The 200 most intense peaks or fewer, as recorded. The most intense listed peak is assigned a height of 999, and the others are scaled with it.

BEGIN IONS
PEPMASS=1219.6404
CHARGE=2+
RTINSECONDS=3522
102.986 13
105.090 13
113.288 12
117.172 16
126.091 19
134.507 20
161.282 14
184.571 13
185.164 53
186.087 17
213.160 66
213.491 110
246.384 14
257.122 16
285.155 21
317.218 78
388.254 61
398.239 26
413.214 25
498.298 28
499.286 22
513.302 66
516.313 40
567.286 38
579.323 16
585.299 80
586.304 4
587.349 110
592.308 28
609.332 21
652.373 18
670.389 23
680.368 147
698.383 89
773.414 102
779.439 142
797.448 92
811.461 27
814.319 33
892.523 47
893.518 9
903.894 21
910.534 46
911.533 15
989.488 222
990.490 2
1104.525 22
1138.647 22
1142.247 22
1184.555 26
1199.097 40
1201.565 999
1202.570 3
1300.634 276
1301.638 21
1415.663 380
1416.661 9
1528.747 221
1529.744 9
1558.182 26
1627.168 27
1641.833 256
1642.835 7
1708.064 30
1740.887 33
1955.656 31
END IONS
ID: LVGQGATAVLLDVPDSEGEAQAK[+42.0106]K
Est. probability: 99%
Modifications: acetylation on K23 | Formula: C105H176N28O38 | Precursor mass error: -1.6 ppm | Intensity explained: 81% | Organism: Mus musculus | Neutral mass: 2437.266 Da | Residues whose order the peaks leave open: L1-V2, G3-Q4, G5-A8, P14-D15, S16-E17, G18-E19, K23-K24
Identified fragments:
* 317.218 = y2+
* 388.254 = y3+
* 516.313 = y4+
* 587.349 = y5+
* 773.414 = y7+
* 989.488 = y9+
* 1201.565 = y11+
* 1300.634 = y12+
* 1415.663 = y13+
* 1528.747 = y14+
* 1641.833 = y15+
* 1740.887 = y16+
* 213.160 = b2+
* 398.239 = b4+
* 698.383 = b8+
* 797.448 = b9+
* 910.534 = b10+
* 1138.647 = b12+
* 499.286 = y4-NH3+
* 609.332 = b7-H2O+
* 680.368 = b8-H2O+
* 779.439 = b9-H2O+
* 892.523 = b10-H2O+
* 185.164 = a2+
* 670.389 = a8+
* 186.087 = internal GQ
* 257.122 = internal QGA
* 285.155 = internal VGQ
* 126.091 = immonium K(ac)-NH3
* 911.533 = b10+ M+1
* 990.490 = y9+ M+1
* 1202.570 = y11+ M+1
* 1301.638 = y12+ M+1
* 1416.661 = y13+ M+1
* 1529.744 = y14+ M+1
* 1642.835 = y15+ M+1

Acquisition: The sample was obtained from Mus musculus. Digestion of the proteins employed trypsin. The experiment used Q Exactive as its mass spectrometer.